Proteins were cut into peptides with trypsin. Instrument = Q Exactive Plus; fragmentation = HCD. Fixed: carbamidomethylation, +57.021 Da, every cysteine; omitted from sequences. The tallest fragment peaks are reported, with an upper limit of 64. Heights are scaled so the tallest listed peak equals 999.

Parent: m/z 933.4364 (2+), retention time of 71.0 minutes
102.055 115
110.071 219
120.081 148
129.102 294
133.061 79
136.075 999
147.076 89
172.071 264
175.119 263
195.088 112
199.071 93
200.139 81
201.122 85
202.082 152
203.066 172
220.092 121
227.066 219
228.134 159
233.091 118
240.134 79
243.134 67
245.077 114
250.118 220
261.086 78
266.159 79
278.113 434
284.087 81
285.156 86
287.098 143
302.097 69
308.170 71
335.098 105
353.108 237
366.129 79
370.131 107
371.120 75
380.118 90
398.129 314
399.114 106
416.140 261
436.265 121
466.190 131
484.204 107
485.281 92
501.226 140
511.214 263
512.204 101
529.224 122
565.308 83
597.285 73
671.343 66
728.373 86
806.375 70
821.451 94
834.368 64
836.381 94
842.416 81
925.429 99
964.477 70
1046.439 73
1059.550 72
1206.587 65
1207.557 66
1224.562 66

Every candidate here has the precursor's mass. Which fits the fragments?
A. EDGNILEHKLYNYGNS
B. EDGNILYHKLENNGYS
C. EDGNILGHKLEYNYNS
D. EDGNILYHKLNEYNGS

C
Matched b and y ions per candidate: 6 for A, 5 for B, 8 for C and 5 for D.

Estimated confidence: 99%
Peak labels: 136.075 -> Y immonium | 278.113 -> int(YN) | 398.129 -> b4-H2O | 172.071 -> int(GN) | 511.214 -> b5-H2O | 416.140 -> b4 | 250.118 -> int(YN-CO) | 227.066 -> b2-H2O | 110.071 -> H immonium | 203.066 -> y2-NH3 | 228.134 -> int(NI) | 202.082 -> y2-H2O | 287.098 -> int(DGN) | 501.226 -> a5 | 529.224 -> b5 | 436.265 -> int(LGHK) | 220.092 -> y2 | 102.055 -> a1 | 245.077 -> b2 | 195.088 -> int(GH) | 399.114 -> b4-NH3 | 836.381 -> b8 | 285.156 -> int(GNI) | 284.087 -> b3-H2O | 200.139 -> int(NI-CO) | 366.129 -> y3-NH3 | 266.159 -> int(HK) | 1059.550 -> b10-H2O | 308.170 -> int(LGH) | 964.477 -> b9 | 302.097 -> b3 | 243.134 -> int(LE) | 1224.562 -> y10